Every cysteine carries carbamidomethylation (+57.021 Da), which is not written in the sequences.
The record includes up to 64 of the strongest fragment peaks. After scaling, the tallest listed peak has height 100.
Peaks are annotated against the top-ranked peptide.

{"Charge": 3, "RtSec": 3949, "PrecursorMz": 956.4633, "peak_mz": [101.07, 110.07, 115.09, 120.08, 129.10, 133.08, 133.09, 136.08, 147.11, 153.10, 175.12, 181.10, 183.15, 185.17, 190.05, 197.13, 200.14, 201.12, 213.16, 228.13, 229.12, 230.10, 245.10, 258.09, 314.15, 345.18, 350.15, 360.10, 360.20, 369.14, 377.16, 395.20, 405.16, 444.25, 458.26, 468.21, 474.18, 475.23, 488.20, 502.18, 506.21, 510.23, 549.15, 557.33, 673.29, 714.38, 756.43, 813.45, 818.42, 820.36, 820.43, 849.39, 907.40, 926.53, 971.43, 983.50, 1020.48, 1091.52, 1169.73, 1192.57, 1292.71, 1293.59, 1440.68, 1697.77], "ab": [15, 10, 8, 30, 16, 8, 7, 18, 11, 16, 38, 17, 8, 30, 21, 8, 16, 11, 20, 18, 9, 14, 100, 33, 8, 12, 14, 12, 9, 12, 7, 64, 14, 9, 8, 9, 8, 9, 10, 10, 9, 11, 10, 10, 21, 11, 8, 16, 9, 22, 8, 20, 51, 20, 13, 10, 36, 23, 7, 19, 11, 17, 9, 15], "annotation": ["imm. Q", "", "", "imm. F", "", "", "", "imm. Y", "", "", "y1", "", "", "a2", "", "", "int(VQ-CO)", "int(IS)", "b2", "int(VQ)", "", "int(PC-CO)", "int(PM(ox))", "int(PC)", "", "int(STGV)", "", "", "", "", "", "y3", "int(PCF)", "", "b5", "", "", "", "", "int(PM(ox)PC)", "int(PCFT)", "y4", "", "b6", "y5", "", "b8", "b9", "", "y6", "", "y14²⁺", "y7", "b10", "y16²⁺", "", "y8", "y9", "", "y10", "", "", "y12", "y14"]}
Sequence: VISTGVQAGIPM(ox)PCFTTALSFYDGYR, 0.99
Modified residues: oxidation on M12
Matched intensity: 70%
Residues the ladder does not order: V1-I2, S3-G5, Q7-A8, P11-M12, P13-C14, F15-T16, G24-Y25

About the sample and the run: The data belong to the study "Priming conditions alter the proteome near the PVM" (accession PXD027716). The analysed material came from Mus musculus. Conditions of this sample: strain: T. gondii ME49 expressing GFP and luciferase; material: bone marrow-derived dendritic cells; treatment: Toxoplasma gondii infection; time: 2 h post-infection. Peptides were generated by digestion with trypsin. Mass spectrometer Q Exactive HF, fragmentation HCD.